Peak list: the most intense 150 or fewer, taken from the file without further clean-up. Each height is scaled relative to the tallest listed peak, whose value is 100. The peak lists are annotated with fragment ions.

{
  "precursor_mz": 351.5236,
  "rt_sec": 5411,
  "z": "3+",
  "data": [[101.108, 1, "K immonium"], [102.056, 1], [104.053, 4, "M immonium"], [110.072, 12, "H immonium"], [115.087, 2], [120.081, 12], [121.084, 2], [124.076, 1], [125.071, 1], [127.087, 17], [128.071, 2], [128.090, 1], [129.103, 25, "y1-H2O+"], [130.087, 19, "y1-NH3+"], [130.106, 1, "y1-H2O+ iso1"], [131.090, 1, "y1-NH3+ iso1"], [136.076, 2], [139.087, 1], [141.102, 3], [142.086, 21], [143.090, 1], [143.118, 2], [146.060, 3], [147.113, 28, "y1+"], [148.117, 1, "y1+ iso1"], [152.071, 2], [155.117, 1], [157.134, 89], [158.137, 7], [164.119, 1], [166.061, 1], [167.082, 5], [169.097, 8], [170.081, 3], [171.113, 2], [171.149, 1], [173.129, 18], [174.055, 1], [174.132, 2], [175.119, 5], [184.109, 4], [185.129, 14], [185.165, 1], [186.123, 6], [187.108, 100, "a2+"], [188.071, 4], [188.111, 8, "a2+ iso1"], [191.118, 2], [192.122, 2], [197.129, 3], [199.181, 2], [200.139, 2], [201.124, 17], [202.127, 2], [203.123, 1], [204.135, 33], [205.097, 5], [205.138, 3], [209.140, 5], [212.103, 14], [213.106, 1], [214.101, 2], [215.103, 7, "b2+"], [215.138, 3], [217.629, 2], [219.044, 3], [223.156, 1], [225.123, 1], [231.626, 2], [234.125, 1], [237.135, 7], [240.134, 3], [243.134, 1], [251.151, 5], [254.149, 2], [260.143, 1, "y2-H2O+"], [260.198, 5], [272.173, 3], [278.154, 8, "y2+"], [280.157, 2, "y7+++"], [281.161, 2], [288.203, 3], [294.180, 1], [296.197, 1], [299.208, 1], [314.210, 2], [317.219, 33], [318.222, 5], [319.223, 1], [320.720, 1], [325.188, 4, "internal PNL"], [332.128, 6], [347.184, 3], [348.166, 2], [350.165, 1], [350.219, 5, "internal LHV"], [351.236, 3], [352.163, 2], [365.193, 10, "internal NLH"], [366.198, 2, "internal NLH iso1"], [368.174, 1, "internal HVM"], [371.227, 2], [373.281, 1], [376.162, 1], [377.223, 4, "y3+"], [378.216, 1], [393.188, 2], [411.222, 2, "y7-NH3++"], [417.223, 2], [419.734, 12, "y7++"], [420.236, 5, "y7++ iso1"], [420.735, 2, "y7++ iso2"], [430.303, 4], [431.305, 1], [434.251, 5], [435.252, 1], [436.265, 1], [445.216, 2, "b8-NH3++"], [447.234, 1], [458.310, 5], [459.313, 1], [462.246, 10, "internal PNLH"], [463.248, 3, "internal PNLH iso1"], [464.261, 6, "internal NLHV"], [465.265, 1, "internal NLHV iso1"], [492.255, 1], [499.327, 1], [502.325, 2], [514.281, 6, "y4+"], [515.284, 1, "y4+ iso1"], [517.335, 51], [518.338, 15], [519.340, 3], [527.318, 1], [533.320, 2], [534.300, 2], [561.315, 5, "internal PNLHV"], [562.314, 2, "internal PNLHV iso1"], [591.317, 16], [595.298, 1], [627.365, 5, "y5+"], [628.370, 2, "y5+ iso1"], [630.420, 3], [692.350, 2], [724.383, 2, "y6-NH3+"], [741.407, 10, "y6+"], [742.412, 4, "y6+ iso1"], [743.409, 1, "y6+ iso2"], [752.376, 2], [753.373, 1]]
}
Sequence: N[+0.9840]VPNLHVMK 99%
Modified residues: deamidation on N1
Molecular formula: C46H77N13O13S
Precursor mass error: +0.5 ppm
Matched intensity: 36%
Bonds covered: 7 of 8
Precursor neutral mass: 1051.549 Da
Order not shown by the fragments: N1-V2

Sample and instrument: This one is from Homo sapiens. Conditions of this sample: material: cells; extract: HLA class I bound peptides (immunoprecipitation); fraction: SCX fraction 1. Note that fragmentation was by HCD.